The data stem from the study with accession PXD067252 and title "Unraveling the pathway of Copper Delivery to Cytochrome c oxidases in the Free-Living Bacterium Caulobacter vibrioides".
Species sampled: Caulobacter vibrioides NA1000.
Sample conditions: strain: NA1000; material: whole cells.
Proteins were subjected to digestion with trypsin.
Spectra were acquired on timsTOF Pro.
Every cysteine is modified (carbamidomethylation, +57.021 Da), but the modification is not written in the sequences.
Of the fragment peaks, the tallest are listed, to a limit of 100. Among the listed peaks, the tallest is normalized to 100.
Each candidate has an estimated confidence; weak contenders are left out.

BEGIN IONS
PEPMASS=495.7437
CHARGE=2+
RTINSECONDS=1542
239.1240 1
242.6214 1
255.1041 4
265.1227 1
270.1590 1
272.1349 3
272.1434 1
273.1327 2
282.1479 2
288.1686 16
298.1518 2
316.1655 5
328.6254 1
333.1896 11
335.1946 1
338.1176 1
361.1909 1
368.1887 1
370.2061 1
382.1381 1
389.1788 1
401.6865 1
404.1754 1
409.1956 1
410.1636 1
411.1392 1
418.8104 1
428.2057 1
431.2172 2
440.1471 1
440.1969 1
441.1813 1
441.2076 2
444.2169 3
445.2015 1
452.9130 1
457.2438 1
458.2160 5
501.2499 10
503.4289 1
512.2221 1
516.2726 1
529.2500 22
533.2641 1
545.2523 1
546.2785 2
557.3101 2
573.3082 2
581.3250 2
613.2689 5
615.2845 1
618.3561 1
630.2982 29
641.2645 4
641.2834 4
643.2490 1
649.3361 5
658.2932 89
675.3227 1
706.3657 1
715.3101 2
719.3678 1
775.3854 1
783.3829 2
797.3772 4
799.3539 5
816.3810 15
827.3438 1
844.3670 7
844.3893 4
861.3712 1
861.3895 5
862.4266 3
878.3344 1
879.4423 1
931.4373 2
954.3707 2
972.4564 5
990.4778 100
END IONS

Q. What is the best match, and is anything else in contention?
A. RDWAEWK
Assignment confidence: good, 95%

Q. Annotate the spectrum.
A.
m/z 255.1041: b2-NH3
m/z 272.1349: b2
m/z 316.1655: y2-NH3
m/z 333.1896: y2
m/z 440.1969: b3-H2O
m/z 441.1813: b3-NH3
m/z 444.2169: y3-H2O
m/z 445.2015: y3-NH3
m/z 458.2160: b3
m/z 512.2221: b4-NH3
m/z 529.2500: b4
m/z 533.2641: y4
m/z 630.2982: a5
m/z 641.2645: b5-NH3
m/z 658.2932: b5
m/z 816.3810: y6-H2O
m/z 827.3438: b6-NH3
m/z 844.3670: b6
m/z 990.4778: prec

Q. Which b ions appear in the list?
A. b2, b3, b4, b5 and b6.

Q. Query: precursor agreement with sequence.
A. Theoretical m/z = 495.7432, thus error = +0.9 ppm.

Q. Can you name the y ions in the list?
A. y2 and y4.

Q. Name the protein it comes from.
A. DNA topoisomerase 4 subunit A (parC, O54478), residues 727 to 733.